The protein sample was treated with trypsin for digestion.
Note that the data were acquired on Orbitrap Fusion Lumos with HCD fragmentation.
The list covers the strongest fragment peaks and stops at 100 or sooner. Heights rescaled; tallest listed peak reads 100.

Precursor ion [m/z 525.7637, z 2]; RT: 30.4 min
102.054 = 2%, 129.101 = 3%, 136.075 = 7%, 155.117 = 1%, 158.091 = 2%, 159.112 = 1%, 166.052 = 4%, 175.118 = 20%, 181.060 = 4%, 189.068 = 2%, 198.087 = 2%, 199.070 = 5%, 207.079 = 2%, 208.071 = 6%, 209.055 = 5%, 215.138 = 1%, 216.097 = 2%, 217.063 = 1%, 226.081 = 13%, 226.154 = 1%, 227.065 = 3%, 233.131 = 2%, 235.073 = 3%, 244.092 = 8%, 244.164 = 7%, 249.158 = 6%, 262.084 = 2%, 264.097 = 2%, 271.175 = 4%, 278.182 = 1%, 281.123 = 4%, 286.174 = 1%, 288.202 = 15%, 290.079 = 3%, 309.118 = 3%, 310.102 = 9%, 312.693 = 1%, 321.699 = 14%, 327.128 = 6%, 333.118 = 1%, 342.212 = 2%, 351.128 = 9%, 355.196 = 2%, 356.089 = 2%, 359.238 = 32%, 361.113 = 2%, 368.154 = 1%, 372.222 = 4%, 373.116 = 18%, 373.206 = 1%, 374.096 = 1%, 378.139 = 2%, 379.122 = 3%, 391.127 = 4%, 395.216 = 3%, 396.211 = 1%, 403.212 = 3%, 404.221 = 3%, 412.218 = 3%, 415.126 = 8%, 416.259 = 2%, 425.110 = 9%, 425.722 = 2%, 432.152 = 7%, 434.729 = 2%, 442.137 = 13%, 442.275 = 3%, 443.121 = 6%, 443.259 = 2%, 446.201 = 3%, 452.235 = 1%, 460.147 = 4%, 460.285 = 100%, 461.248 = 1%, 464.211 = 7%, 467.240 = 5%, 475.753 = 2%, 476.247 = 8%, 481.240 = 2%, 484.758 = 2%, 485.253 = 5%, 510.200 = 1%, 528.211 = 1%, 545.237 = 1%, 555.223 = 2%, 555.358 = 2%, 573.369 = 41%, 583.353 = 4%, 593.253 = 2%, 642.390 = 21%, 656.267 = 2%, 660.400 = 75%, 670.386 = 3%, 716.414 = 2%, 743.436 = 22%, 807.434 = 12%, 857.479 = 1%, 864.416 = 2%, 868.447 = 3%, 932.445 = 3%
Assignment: ENM(ox)SLTALR
ID confidence: 0.99
Intensity explained: 68%
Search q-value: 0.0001
Precursor neutral mass: 1049.513 Da
Assigned peaks: 460.285 y_4 | 660.400 y_6 | 573.369 y_5 | 359.238 y_3 | 743.436 y_7-CH4SO | 642.390 y_6-H2O | 175.118 y_1 | 373.116 b_3-H2O | 288.202 y_2 | 321.699 y_6-H2O 2+ | 226.081 b_2-H2O | 807.434 y_7 | 244.092 b_2 | 327.128 b_3-CH4SO | 460.147 b_4-H2O | 271.175 y_2-NH3 | 372.222 y_7-CH4SO 2+ | 391.127 b_3 | 395.216 y_7-H2O 2+ | 404.221 y_7 2+ | 442.275 y_4-H2O | 235.073 int. M(ox)S | 227.065 b_2-NH3 | 443.259 y_4-NH3 | 555.358 y_5-H2O | 342.212 y_3-NH3 | 262.084 int. NM(ox) | 207.079 int. M(ox)S-CO | 158.091 y_1-NH3 | 102.054 a_1 | 216.097 a_2 | 215.138 int. LT | 373.206 int. SLTA | 286.174 int. LTA | 374.096 b_3-NH3 | 217.063 int. M(ox)S-H2O | 857.479 y_8-CH4SO | 278.182 y_5-H2O 2+ | 452.235 y_8-H2O 2+